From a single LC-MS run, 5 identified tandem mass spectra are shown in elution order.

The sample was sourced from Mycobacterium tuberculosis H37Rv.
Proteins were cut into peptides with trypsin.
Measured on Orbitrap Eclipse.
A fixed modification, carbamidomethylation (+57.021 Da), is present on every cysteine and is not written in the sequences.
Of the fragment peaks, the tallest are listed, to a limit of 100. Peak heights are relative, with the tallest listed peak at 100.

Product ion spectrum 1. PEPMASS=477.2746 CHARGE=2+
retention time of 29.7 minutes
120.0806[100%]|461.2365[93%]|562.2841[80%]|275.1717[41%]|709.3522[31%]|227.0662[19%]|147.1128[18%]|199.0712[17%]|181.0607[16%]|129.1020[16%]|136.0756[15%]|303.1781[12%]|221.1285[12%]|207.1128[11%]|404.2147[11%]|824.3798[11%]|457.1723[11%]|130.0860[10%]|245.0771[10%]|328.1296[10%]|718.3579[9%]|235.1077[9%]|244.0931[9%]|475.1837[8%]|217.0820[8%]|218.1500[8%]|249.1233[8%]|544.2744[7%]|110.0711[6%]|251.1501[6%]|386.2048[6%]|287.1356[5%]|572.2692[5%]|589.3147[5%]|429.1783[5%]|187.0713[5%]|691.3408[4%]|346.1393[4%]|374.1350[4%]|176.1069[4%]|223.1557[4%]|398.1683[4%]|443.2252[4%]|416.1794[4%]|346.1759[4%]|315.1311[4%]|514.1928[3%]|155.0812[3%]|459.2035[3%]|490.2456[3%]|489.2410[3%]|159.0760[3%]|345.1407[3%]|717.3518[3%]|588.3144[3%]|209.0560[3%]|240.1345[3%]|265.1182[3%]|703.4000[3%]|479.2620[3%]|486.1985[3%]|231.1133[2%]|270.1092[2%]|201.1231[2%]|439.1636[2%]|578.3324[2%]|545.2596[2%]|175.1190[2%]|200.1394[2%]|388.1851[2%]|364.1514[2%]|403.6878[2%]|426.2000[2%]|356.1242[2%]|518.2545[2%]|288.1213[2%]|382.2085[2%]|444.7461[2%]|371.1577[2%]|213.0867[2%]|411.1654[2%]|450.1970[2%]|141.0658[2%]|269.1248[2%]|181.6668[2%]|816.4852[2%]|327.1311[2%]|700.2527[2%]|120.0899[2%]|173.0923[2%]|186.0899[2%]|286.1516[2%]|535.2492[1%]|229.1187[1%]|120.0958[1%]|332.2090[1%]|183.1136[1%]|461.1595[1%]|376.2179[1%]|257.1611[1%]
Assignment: HLVEVTQK (prob. 90%)
Modified residues: none; Theoretical neutral mass: 952.5342 Da; Matched intensity: 14%; Protein's organism: Mycobacterium tuberculosis
Peak assignments: 147.1128 = y1; 275.1717 = y2; 376.2179 = y3; 703.4000 = y6; 816.4852 = y7; 251.1501 = b2; 479.2620 = b4; 240.1345 = b4++; 578.3324 = b5; 129.1020 = y1-H2O; 130.0860 = y1-NH3; 257.1611 = y2-H2O; 332.2090 = b3-H2O; 223.1557 = a2; 110.0711 = imm H
Probable co-eluting peptide: AYEVADQR [z=2] - 175.1190 = y1; 235.1077 = b2; 303.1781 = y2; 364.1514 = b3; 489.2410 = y4; 588.3144 = y5; 717.3518 = y6

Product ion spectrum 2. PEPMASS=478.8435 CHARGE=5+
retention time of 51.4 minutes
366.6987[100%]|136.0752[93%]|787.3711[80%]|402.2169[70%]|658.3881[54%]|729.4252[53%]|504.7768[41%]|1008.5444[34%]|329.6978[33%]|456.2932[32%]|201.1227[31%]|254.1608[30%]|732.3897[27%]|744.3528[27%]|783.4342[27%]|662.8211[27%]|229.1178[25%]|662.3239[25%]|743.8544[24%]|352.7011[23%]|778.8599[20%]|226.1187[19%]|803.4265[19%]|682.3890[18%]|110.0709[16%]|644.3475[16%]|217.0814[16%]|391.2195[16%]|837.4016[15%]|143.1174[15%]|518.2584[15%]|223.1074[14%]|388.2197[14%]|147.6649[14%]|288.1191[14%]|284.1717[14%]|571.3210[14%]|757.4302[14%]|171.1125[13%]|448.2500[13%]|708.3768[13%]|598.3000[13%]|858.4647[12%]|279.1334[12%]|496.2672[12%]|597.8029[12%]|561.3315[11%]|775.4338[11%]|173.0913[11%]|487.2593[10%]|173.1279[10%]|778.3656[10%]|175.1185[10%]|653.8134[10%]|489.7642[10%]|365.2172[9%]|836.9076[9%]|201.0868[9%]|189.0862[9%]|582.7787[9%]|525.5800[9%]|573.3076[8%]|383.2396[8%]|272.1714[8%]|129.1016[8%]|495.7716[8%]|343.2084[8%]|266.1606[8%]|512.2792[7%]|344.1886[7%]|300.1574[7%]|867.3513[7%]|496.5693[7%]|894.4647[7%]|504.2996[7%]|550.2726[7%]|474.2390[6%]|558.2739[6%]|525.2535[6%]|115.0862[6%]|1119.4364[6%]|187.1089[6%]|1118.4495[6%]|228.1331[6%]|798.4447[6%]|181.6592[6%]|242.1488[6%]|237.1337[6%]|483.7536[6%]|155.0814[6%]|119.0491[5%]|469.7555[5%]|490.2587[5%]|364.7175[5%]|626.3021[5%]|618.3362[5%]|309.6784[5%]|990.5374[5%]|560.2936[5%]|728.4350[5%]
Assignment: RPHIGGNAYSEAEPQTGIEVHK (prob. 99%)
Modified residues: none; Theoretical neutral mass: 2389.1775 Da; Matched intensity: 41%; Protein's organism: Mycobacterium tuberculosis
Peak assignments: 284.1717 = y2; 383.2396 = y3; 512.2792 = y4; 682.3890 = y6; 228.1331 = y6+++; 783.4342 = y7; 1008.5444 = y9; 504.7768 = y9++; 254.1608 = b2; 391.2195 = b3; 504.2996 = b4; 309.6784 = b6++; 732.3897 = b7; 366.6987 = b7++; 803.4265 = b8; 402.2169 = b8++; 483.7536 = b9++; 129.1016 = y1-H2O; 266.1606 = y2-H2O; 894.4647 = y8-NH3; 990.5374 = y9-H2O; 495.7716 = y9-H2O++; 496.2672 = y9-NH3++; 560.2936 = y10-H2O++; 237.1337 = b2-NH3; 187.1089 = b3-H2O++; 518.2584 = b10-H2O++; 582.7787 = b11-H2O++; 775.4338 = a8; 598.3000 = precursor++++; 288.1191 = internal SEA; 110.0709 = imm H; 136.0752 = imm Y
Probable co-eluting peptide: VEAPLSSVR [z=2] - 175.1185 = y1; 229.1178 = b2; 300.1574 = b3; 448.2500 = y4; 561.3315 = y5; 658.3881 = y6; 729.4252 = y7; 858.4647 = y8

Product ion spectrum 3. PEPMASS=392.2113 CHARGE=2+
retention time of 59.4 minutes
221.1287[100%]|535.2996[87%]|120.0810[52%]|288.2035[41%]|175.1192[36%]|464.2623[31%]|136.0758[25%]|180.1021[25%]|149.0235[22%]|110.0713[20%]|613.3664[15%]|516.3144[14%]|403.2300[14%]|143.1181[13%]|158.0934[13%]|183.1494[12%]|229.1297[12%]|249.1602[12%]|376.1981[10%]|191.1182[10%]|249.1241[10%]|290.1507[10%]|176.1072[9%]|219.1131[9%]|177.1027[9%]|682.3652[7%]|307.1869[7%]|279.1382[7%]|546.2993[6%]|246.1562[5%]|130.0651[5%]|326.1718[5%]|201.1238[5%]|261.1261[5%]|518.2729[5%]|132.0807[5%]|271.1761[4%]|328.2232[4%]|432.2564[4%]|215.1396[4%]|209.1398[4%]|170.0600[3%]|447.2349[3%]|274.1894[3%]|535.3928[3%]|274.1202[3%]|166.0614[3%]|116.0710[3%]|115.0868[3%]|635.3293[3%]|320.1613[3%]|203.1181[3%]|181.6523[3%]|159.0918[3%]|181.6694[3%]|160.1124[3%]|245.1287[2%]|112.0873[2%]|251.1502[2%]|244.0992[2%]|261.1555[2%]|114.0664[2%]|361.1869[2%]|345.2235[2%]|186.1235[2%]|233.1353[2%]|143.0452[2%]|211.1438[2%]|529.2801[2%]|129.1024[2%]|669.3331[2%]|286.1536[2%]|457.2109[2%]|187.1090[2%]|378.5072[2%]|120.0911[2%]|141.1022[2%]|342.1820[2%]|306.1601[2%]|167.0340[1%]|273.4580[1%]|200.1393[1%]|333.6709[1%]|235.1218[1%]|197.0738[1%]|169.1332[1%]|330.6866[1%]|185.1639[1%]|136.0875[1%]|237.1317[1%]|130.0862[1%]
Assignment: TFAAFAR (prob. 98%)
Modified residues: none; Theoretical neutral mass: 782.4075 Da; Matched intensity: 51%; Protein's organism: Mycobacterium tuberculosis
Peak assignments: 175.1192 = y1; 246.1562 = y2; 464.2623 = y4; 535.2996 = y5; 682.3652 = y6; 249.1241 = b2; 320.1613 = b3; 158.0934 = y1-NH3; 229.1297 = y2-NH3; 376.1981 = y3-NH3; 447.2349 = y4-NH3; 518.2729 = y5-NH3; 221.1287 = a2; 191.1182 = internal FA-CO; 219.1131 = internal FA; 290.1507 = internal FAA; 361.1869 = internal AAFA; 112.0873 = imm R-NH3; 120.0810 = imm F

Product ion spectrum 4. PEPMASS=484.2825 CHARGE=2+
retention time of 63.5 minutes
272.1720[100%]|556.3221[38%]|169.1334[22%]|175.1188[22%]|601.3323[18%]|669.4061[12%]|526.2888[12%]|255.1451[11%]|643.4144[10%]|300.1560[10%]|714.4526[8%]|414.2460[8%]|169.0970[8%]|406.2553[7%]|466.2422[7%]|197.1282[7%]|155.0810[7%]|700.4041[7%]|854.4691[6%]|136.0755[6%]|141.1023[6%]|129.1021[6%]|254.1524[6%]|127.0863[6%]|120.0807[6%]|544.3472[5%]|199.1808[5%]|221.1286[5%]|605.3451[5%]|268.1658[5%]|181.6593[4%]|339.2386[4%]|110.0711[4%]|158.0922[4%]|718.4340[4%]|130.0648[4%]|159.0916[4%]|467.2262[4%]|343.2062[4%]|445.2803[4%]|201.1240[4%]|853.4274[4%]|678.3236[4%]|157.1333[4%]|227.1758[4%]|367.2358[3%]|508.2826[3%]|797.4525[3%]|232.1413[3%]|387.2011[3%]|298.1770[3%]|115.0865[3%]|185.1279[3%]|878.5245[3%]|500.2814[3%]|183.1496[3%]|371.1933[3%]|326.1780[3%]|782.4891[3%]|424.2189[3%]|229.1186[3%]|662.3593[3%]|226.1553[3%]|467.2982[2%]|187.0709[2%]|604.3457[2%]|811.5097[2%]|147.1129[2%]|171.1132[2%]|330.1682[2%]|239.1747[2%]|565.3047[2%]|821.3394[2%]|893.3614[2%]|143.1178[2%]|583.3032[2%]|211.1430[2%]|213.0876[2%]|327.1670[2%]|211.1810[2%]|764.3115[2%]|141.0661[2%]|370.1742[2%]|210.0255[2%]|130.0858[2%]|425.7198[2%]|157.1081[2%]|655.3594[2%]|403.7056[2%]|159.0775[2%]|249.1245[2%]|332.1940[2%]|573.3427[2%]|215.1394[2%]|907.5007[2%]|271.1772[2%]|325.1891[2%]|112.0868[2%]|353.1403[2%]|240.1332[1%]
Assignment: LGPVTIDPR (prob. 99%)
Modified residues: none; Theoretical neutral mass: 966.5498 Da; Matched intensity: 38%; Protein's organism: Mycobacterium tuberculosis
Peak assignments: 175.1188 = y1; 272.1720 = y2; 387.2011 = y3; 500.2814 = y4; 601.3323 = y5; 700.4041 = y6; 797.4525 = y7; 854.4691 = y8; 171.1132 = b2; 268.1658 = b3; 367.2358 = b4; 157.1081 = y1-H2O; 158.0922 = y1-NH3; 255.1451 = y2-NH3; 370.1742 = y3-NH3; 143.1178 = a2; 339.2386 = a4; 298.1770 = internal PVT; 330.1682 = internal TID; 526.2888 = internal PVTID; 112.0868 = imm R-NH3
Probable co-eluting peptide: GVPAVVLNAK [z=2] - 147.1129 = y1; 254.1524 = b3; 325.1891 = b4; 332.1940 = y3; 445.2803 = y4; 544.3472 = y5; 643.4144 = y6; 714.4526 = y7; 811.5097 = y8

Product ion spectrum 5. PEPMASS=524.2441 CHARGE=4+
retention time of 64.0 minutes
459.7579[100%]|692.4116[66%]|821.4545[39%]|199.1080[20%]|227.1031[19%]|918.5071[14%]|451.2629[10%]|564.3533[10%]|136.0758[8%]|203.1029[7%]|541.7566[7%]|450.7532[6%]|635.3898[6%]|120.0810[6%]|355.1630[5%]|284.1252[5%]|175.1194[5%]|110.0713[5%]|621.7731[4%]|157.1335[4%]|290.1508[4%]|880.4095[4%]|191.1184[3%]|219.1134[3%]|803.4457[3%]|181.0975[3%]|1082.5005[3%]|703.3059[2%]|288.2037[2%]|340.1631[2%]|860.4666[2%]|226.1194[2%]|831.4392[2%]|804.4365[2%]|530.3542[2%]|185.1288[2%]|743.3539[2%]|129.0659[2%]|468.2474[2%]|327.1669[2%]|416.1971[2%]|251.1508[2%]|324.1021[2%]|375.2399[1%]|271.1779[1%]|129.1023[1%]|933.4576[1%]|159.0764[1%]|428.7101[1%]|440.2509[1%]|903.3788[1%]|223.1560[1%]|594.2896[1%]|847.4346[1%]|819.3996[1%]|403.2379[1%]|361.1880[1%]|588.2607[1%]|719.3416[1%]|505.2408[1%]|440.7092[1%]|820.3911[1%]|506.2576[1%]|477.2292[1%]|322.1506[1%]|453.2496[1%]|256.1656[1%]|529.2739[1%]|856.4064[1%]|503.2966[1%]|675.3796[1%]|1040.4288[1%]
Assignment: FAAIASGAYCPEHLEHHPS (prob. 90%)
Modified residues: only the fixed ones; Theoretical neutral mass: 2092.9425 Da; Matched intensity: 15%; Protein's organism: Mycobacterium tuberculosis
Peak assignments: 203.1029 = y2; 340.1631 = y3; 477.2292 = y4; 719.3416 = y6; 856.4064 = y7; 428.7101 = y7++; 1082.5005 = y9; 541.7566 = y9++; 621.7731 = y10++; 703.3059 = y11++; 219.1134 = b2; 290.1508 = b3; 403.2379 = b4; 322.1506 = y3-H2O; 588.2607 = y5-H2O; 191.1184 = a2; 375.2399 = a4; 110.0713 = imm H; 120.0810 = imm F; 136.0758 = imm Y
Probable co-eluting peptide: GAPEGALYLR [z=2] - 129.0659 = b2; 175.1194 = y1; 226.1194 = b3; 288.2037 = y2; 355.1630 = b4; 564.3533 = y4; 635.3898 = y5; 692.4116 = y6; 821.4545 = y7; 918.5071 = y8